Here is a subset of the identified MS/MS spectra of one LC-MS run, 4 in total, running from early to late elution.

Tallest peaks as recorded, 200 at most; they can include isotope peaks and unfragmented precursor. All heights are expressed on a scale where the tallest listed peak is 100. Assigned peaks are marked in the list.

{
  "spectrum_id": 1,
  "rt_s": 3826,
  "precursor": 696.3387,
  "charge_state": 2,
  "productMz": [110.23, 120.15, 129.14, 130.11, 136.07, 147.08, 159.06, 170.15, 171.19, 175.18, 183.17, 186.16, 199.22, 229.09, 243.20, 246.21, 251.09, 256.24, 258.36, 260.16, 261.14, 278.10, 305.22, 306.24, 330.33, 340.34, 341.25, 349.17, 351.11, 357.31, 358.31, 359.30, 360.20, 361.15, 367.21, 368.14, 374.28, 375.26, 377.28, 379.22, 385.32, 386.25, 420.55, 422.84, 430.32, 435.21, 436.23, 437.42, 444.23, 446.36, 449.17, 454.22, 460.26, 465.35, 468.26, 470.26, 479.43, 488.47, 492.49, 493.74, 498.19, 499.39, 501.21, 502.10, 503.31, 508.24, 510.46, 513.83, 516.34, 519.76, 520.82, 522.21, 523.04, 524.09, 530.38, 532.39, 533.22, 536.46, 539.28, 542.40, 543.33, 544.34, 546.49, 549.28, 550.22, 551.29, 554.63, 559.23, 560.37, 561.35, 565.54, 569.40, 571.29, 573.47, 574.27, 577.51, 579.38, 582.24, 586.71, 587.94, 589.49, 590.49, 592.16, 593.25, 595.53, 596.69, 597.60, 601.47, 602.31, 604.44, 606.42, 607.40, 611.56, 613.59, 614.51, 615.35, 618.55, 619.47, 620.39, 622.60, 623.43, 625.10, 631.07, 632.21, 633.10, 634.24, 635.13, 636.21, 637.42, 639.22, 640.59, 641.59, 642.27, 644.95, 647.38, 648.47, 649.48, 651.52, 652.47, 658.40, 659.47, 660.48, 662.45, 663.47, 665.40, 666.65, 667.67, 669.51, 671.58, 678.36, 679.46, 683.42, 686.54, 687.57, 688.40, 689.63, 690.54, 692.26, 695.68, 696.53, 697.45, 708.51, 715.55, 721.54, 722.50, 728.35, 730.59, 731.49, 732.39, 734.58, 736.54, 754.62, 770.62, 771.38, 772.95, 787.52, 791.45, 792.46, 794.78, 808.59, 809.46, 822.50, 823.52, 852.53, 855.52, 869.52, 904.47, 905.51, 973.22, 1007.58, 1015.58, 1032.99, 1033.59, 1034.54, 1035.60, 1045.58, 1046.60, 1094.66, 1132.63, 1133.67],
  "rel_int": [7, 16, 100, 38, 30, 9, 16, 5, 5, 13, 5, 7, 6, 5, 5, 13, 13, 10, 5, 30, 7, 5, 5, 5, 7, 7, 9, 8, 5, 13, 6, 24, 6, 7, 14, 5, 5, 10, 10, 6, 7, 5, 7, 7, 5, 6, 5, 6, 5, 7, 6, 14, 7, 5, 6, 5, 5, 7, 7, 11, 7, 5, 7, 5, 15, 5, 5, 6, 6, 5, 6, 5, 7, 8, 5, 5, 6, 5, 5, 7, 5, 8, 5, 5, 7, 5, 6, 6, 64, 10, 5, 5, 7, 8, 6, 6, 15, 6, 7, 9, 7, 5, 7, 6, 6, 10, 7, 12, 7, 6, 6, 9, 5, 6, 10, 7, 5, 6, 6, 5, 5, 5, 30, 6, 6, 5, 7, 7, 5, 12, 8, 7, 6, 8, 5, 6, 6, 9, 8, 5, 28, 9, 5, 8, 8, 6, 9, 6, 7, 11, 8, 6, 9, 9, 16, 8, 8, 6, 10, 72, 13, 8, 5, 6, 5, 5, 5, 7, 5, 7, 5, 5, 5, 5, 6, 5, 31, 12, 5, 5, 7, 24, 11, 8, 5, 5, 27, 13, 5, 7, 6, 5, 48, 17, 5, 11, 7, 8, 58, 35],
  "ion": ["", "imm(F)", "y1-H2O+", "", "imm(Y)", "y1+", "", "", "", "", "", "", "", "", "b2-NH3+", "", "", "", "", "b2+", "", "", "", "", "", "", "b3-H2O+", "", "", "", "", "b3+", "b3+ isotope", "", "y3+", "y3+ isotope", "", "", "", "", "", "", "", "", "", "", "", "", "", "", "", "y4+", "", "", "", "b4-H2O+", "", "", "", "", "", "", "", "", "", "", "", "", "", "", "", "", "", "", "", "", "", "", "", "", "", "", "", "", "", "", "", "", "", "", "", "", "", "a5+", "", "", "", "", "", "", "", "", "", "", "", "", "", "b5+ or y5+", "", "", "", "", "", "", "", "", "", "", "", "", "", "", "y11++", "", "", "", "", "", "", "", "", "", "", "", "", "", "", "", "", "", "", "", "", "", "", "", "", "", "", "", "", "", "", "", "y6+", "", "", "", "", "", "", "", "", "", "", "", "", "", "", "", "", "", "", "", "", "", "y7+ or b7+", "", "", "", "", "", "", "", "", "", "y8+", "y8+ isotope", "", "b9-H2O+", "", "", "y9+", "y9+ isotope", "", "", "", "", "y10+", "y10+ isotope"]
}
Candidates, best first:
1) MKVELCSFSGYK - 90%

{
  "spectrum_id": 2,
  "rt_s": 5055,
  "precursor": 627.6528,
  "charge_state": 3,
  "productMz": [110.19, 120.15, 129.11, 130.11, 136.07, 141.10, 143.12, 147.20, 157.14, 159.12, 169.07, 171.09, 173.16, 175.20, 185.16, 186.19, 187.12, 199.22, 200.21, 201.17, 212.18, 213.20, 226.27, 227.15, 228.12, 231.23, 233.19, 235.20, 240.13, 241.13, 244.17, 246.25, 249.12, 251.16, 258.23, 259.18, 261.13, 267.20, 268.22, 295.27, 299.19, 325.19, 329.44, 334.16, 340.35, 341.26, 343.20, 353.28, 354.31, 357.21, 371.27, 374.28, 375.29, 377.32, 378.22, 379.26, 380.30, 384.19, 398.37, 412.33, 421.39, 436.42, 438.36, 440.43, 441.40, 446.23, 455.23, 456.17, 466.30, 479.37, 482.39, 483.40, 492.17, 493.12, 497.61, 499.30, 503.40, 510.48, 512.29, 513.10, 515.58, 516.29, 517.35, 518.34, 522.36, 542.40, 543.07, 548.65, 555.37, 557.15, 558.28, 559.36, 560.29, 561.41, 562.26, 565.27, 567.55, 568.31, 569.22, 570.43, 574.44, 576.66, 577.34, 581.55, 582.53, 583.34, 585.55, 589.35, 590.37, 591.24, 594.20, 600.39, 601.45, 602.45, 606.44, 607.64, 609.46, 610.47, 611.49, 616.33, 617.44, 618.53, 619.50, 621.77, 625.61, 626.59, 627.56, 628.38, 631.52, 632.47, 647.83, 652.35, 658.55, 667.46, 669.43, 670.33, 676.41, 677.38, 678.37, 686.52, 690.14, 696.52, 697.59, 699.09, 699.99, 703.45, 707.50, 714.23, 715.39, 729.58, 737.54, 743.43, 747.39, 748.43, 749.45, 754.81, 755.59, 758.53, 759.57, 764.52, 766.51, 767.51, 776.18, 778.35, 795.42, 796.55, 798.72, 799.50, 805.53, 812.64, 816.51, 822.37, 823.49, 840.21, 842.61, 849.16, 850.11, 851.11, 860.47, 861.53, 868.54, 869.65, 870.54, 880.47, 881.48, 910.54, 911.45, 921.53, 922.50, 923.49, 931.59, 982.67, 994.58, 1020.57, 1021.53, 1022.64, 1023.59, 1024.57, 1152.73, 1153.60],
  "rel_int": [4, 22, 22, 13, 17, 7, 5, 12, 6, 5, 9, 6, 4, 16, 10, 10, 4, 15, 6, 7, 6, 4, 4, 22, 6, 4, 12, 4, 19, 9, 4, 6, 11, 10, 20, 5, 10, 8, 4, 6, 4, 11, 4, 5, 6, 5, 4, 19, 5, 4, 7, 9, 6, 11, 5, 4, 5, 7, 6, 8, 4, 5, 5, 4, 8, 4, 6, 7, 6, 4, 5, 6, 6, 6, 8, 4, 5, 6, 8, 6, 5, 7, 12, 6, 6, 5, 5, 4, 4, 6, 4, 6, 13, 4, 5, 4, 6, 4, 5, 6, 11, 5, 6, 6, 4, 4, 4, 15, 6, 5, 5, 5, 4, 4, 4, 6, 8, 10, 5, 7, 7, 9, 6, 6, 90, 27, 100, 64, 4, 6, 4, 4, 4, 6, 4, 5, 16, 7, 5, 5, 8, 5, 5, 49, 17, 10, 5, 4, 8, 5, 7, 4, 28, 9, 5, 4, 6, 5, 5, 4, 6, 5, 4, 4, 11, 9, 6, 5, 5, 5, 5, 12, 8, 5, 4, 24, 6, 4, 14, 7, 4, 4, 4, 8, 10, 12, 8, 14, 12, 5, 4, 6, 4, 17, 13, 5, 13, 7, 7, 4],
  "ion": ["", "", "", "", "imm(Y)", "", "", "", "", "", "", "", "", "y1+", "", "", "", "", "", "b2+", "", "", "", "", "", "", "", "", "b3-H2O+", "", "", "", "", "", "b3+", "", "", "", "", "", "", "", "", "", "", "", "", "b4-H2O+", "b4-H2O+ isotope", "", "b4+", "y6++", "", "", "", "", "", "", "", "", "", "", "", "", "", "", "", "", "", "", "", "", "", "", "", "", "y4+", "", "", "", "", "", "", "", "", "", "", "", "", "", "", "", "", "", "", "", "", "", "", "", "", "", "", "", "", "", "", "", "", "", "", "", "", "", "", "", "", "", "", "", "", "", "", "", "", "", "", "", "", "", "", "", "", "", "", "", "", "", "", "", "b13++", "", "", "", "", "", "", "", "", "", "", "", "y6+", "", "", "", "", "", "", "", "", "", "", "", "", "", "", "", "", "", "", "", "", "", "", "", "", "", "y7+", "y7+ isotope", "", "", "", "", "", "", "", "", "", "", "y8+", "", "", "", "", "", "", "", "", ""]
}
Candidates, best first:
1) ISGLDYVDSALLMGRDR - 90%
2) EQIIFPEIDYDKVDR with an M+1 precursor - 5%
Theoretical neutral mass: 1879.9462 Da
Matched intensity: 11%
Residues the ladder does not order: I1-S2, D5-S9, L12-M13, G14-D16

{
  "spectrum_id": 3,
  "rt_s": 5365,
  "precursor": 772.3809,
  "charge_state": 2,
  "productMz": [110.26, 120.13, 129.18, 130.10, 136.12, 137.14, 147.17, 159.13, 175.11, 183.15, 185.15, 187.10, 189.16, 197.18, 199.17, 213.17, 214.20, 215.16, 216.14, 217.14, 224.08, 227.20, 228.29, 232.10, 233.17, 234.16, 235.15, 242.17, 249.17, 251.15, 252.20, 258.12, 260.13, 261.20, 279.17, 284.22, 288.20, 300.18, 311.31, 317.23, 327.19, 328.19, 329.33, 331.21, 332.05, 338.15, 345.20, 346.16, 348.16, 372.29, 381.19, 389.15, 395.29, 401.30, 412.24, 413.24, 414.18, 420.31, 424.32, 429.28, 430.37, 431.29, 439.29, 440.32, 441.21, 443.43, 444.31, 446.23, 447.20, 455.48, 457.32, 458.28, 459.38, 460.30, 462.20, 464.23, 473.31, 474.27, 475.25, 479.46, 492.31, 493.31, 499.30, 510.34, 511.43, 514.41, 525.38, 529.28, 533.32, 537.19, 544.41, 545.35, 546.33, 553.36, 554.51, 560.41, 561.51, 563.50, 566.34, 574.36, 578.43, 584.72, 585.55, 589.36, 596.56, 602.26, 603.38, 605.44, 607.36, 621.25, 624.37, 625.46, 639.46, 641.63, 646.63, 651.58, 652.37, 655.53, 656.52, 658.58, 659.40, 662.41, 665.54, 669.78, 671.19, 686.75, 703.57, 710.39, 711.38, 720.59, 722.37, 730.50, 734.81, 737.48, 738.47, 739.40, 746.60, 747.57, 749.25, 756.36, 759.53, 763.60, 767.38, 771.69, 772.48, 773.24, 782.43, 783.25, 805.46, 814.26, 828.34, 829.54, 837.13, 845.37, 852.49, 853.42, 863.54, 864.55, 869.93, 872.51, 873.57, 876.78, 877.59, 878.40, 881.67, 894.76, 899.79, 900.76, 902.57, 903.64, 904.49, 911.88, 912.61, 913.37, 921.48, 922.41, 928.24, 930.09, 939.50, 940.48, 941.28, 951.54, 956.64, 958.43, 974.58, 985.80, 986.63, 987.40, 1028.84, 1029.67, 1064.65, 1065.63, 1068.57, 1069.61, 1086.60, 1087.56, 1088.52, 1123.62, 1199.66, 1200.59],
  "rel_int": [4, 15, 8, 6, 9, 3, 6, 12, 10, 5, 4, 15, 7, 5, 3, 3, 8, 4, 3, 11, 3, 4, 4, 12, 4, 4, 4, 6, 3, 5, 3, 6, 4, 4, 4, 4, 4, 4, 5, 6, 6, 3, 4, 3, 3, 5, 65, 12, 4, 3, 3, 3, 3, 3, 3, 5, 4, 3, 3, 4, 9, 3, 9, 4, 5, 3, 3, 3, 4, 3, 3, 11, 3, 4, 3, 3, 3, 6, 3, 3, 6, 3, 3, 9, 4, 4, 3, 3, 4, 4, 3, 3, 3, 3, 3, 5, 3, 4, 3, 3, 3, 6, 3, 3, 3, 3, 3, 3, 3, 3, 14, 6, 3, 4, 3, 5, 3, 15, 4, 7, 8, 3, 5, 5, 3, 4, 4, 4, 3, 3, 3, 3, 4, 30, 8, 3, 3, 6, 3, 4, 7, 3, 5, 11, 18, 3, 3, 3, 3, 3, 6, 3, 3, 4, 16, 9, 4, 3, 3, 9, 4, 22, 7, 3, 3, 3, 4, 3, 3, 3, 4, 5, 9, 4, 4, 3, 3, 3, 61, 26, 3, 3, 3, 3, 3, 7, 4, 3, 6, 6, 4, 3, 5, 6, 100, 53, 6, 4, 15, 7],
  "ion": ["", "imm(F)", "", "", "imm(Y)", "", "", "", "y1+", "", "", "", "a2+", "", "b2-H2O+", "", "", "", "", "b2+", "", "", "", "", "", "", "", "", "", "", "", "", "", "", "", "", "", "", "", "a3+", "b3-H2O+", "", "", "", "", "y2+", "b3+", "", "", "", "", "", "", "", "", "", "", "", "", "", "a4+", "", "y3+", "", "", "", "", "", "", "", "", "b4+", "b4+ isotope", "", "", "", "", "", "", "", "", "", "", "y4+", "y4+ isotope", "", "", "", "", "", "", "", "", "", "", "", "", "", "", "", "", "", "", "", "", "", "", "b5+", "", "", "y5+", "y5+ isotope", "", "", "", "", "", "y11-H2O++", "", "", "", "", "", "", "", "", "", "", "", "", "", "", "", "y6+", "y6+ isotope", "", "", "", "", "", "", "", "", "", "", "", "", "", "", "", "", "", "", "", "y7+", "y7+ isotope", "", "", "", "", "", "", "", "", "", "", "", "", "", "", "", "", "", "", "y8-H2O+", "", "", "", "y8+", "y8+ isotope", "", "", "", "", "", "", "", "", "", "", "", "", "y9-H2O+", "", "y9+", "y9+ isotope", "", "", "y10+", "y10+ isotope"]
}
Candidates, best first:
1) LCQIFSDLNATYR - 90%

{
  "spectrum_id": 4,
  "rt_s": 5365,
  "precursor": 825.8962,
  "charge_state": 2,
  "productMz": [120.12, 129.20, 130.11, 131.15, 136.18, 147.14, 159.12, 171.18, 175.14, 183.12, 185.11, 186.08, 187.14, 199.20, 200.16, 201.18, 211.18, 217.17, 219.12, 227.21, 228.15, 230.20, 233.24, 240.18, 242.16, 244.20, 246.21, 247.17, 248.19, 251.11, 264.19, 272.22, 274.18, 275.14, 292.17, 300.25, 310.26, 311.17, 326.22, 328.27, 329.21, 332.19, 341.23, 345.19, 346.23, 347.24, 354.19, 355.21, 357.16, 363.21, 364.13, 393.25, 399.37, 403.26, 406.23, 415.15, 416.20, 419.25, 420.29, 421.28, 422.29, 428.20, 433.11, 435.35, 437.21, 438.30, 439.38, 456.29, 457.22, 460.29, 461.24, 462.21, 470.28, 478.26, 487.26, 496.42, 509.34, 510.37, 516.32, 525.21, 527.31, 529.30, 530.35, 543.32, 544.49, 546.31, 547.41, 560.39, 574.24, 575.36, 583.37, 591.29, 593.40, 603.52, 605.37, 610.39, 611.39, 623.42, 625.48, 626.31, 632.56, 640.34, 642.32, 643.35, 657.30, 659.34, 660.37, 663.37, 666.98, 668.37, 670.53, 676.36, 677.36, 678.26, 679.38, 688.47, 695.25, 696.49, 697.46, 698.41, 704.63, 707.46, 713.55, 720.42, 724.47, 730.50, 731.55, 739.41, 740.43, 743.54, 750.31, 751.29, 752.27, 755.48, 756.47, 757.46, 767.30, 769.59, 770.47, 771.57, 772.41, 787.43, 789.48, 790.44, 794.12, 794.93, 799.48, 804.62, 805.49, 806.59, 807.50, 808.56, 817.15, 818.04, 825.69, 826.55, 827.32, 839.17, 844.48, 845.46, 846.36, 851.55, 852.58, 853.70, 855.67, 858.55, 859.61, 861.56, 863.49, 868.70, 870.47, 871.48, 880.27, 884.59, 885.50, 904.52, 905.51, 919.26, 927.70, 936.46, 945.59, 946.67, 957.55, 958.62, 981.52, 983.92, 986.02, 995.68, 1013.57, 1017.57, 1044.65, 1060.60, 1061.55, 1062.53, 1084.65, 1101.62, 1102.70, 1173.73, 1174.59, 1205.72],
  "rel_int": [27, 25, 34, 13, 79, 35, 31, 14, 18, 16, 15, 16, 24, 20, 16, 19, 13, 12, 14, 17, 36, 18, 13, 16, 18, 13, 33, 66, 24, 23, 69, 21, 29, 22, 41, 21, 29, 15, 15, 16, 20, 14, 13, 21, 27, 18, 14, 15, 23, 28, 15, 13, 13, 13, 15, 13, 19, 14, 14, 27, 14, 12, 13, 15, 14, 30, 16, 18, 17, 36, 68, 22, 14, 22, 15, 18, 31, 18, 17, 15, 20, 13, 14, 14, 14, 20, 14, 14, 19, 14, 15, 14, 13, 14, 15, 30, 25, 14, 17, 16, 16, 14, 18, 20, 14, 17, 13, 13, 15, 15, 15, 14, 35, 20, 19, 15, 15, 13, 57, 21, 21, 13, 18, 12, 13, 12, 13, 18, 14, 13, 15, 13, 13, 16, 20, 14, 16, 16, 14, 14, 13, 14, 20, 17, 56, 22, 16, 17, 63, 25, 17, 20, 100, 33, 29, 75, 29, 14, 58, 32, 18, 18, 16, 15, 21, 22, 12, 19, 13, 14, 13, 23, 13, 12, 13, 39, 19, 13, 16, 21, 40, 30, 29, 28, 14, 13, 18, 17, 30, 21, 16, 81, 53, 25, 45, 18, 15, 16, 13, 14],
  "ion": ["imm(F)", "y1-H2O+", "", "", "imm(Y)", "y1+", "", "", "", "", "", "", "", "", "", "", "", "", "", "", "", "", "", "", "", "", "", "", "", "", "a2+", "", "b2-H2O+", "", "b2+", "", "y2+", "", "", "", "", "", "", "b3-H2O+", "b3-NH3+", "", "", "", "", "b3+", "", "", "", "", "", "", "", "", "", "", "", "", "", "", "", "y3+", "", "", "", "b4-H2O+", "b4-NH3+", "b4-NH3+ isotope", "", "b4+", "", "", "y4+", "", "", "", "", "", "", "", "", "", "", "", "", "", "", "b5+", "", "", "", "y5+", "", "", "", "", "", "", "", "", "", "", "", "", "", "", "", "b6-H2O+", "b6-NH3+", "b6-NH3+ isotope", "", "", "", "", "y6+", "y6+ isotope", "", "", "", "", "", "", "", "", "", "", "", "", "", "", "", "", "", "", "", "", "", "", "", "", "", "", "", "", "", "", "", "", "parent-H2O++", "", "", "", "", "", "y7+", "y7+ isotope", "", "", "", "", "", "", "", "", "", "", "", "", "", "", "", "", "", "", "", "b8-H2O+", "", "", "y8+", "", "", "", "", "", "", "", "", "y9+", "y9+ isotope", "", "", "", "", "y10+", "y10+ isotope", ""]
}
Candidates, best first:
1) QYADICLFSTAQYK - 90%

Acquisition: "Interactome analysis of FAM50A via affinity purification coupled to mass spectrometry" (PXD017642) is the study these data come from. The sample material stems from Homo sapiens. Digestion: trypsin. Instrument: Orbitrap Fusion, HCD. Expect fragment mass errors of up to 0.5 m/z.